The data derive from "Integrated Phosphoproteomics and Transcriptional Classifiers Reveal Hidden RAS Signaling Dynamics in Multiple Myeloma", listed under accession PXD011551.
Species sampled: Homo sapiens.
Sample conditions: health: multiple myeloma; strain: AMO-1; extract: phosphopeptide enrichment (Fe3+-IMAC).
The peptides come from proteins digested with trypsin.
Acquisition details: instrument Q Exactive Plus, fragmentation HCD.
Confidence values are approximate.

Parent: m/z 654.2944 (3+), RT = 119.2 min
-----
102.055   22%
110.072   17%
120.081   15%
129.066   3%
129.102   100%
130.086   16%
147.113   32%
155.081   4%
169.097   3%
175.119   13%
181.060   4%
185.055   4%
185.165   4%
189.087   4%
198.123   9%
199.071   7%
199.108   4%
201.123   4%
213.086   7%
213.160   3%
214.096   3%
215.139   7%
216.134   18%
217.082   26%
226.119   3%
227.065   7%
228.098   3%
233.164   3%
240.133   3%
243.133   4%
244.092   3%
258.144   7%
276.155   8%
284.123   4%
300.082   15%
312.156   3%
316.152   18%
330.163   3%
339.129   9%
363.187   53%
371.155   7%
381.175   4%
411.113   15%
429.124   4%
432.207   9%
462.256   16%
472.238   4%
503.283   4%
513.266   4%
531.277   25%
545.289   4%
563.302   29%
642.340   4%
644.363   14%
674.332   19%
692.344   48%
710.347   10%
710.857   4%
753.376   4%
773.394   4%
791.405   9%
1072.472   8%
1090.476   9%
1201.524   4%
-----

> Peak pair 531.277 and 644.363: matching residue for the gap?
Here the gap is 113.086, a match for leucine or isoleucine (L/I) with its residue mass of 113.084.

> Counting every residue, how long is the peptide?
Its length is 17 residues.

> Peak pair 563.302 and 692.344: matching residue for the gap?
The gap is 129.042, which matches glutamate (E), residue mass 129.043.

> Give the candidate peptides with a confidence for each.
SKSEVIEDS[+79.9663]DVETVSEK, very high

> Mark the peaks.
102.055 (Imm-E) | 129.102 (y(1)-H2O) | 130.086 (y(1)-NH3) | 147.113 (y(1)) | 185.165 (int. VI-CO) | 189.087 (int. SE-CO) | 198.123 (b(2)-H2O) | 199.071 (int. SE-H2O) | 199.108 (b(2)-NH3) | 201.123 (int. TV) | 213.160 (int. VI) | 215.139 (int. IE-CO) | 216.134 (b(2)) | 217.082 (int. SE) | 243.133 (int. IE) | 258.144 (y(2)-H2O) | 276.155 (y(2)) | 312.156 (int. VET-H2O) | 316.152 (int. SEV) | 330.163 (int. VET) | 363.187 (y(3)) | 432.207 (b(4)) | 462.256 (y(4)) | 503.283 (a(5)) | 513.266 (b(5)-H2O) | 531.277 (b(5)) | 545.289 (y(5)-H2O) | 563.302 (y(5)) | 644.363 (b(6)) | 674.332 (y(6)-H2O) | 692.344 (y(6)) | 791.405 (y(7)) | 1072.472 (b(10)-H3PO4)

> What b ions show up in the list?
b2, b4, b5 and b6.

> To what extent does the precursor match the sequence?
The calculated m/z comes out at 654.2927, for an error of +2.6 ppm.

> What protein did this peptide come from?
N-acetyltransferase ESCO2 (ESCO2, Q56NI9), residues 236 to 252.